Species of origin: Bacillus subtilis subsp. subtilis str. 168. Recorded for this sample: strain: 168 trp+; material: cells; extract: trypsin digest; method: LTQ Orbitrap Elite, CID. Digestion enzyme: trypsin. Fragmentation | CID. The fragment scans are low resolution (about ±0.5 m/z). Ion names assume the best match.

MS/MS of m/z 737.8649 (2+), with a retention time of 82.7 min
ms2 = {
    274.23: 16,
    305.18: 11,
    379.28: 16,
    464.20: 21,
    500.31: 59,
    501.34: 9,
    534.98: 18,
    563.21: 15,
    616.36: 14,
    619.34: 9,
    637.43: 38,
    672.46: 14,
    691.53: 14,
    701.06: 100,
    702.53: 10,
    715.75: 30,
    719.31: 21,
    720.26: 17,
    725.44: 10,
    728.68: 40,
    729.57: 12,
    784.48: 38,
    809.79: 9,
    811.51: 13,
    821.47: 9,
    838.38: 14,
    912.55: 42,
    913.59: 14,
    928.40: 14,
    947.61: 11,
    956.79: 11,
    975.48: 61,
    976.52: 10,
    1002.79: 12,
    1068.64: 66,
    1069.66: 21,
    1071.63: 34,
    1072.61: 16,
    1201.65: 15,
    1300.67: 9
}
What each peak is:
m/z 274.23: y2+ +VR
m/z 500.31: y4+ +PE
m/z 637.43: y5+ +H
m/z 784.48: y6+ +F
m/z 912.55: y7+ +Q
m/z 1068.64: y9+ +GV
m/z 534.98: y9++
m/z 616.36: y10++ +Y
m/z 464.20: b3+ +[Carbamidomethyl]-WYG
m/z 563.21: b4+ +V
m/z 691.53: b5+ +Q
m/z 838.38: b6+ +F
m/z 975.48: b7+ +H
m/z 1072.61: b8+ +P
m/z 1201.65: b9+ +E
m/z 1300.67: b10+ +V
m/z 619.34: y5-H2O+
m/z 821.47: b6-NH3+
m/z 379.28: a2+
m/z 728.68: parent-H2O++
m/z 501.34: y4+ iso1
m/z 913.59: y7+ iso1
m/z 976.52: b7+ iso1
m/z 1069.66: y9+ iso1
Best hit: [Carbamidomethyl]-WYGVQFHPEVR - probable
Mods: carbamidomethylation on the N-terminus
Formula: C70H95N19O17
Matched intensity: 64%
Bonds covered: 10 of 10
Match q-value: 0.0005
Protein's organism: Bacillus subtilis
Neutral mass: 1473.715 Da
Residues whose order the peaks leave open: none